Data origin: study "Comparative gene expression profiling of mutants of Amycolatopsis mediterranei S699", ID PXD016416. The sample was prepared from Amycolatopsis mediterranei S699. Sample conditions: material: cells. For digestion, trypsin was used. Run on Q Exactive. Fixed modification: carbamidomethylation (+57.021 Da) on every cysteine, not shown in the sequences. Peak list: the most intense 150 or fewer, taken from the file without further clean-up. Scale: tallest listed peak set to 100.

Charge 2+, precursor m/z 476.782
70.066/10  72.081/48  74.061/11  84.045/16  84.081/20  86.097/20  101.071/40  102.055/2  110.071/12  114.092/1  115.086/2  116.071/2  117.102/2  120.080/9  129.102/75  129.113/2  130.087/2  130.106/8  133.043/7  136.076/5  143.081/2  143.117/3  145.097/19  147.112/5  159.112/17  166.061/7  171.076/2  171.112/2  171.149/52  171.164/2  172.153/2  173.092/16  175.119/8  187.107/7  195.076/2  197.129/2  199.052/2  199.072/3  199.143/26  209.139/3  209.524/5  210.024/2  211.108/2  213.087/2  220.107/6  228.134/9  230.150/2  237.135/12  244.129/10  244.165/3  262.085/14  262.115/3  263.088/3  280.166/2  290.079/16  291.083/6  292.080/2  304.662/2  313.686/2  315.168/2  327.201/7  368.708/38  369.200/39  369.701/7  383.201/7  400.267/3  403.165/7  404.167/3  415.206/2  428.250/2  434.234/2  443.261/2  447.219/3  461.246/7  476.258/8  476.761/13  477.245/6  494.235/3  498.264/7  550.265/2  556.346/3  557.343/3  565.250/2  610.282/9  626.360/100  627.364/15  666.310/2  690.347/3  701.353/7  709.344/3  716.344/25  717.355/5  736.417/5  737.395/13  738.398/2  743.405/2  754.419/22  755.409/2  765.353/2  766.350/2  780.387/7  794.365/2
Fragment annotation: 147.112 y(1) +K, 244.165 y(2) +P, 400.267 y(3) +R, 626.360 y(5) +PE, 313.686 y(5)++, 754.419 y(6) +Q, 199.143 b(2) +VV, 327.201 b(3) +Q, 129.102 y(1)-H2O, 130.087 y(1)-NH3, 737.395 y(6)-NH3, 368.708 y(6)-H2O++, 369.200 y(6)-NH3++, 171.149 a(2), 228.134 VQ internal, 383.201 PER internal, 70.066 imm P, 72.081 imm V, 84.045 imm E-H2O, 84.081 imm K-NH3, 101.071 imm Q, 102.055 imm E, 129.113 imm R, 130.106 y(1)-H2O iso1, 172.153 a(2) iso1, 369.701 y(6)-NH3++ iso1, 627.364 y(5) iso1, 738.398 y(6)-NH3 iso1
First choice: VVQPERPK, very likely
Molecular formula: C42H73N13O12; Explained intensity: 58%; Protein: UDP-N-acetylglucosamine 1-carboxyvinyltransferase (murA, A0A9R0P594); Position in protein: 284-291; Organism: Amycolatopsis mediterranei; Residues whose order the peaks leave open: P4-E5